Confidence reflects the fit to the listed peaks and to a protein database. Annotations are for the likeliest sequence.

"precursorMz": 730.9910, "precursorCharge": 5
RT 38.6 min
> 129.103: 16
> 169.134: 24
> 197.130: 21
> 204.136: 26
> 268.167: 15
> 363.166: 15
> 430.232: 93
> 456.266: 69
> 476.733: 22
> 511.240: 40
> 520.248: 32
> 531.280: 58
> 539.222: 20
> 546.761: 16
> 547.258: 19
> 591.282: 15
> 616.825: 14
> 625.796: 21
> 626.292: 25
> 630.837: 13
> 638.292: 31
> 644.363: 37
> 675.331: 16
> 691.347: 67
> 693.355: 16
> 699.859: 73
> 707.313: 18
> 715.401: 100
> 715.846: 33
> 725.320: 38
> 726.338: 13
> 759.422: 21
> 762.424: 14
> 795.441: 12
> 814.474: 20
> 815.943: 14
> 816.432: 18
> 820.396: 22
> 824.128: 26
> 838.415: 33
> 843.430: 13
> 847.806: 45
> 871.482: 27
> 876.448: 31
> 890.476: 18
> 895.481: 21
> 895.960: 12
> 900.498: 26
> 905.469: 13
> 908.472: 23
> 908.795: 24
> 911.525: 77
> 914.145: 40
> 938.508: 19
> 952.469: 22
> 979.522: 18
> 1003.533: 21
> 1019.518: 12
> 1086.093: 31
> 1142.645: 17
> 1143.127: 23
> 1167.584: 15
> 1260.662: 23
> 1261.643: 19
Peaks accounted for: y1-H2O (129.103), int PV-CO (169.134), int PV (197.130), y2 (204.136), int PVA (268.167), b7^2 (363.166), y4 (430.232), y9^2 (456.266), b9^2 (476.733), b10-H2O^2 (511.240), b10^2 (520.248), y5 (531.280), b5 (539.222), b11-H2O^2 (546.761), b11-NH3^2 (547.258), b12^2 (591.282), b13-H2O^2 (625.796), b13-NH3^2 (626.292), b6 (638.292), y6 (644.363), b14-H2O^2 (675.331), b7-H2O (707.313), y7 (715.401), b7 (725.320), y8 (814.474), b8-H2O (820.396), y23^3 (824.128), b8 (838.415), b24^3 (843.430), y24^3 (847.806), y25^3 (871.482), b25^3 (876.448), y26^3 (900.498), y9 (911.525), b26^3 (914.145), y27^3 (938.508), b9 (952.469), b28^3 (979.522), y20^2 (1086.093), y21^2 (1142.645)
Likeliest peptide: SGEHQVSLNSAASVIGALDKDRYEVIPVAITPEGK (confident)
Modified residues: none
Bond coverage: 19 of 34
Protein match: D-alanine--D-alanine ligase (ddl, A0A1M6G5H6)
Stretches of unproven order: S1-Q5, S13-V14, G16-E24, P32-E33, G34-K35

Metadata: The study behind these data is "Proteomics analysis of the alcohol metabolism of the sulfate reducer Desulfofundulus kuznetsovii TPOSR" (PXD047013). The sample originates from Desulfofundulus sp. TPOSR. Digestion enzyme: trypsin. Fragmentation was carried out by HCD, with Orbitrap Exploris 480 as the instrument.